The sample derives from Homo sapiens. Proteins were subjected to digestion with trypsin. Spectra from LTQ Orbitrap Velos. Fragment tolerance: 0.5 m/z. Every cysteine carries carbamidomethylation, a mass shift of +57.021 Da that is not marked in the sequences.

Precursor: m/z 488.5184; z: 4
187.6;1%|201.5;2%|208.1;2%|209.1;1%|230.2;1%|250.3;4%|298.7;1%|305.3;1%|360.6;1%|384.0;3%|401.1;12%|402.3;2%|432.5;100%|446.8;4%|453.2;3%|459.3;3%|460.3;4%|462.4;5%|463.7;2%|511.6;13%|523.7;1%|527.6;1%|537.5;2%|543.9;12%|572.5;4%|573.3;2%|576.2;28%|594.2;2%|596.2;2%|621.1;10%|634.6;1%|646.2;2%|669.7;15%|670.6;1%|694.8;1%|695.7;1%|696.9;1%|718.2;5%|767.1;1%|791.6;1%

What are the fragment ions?
576.2: y17^3
669.7: y13^2 or b13-18^2
511.6: y15^3
543.9: y16^3
621.1: y12^2
718.2: y14^2
572.5: y11^2
459.3: y5
453.2: b9^2
208.1: b2-18

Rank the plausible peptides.
QPPPPPPPPHLSLHPSAGK [0.99]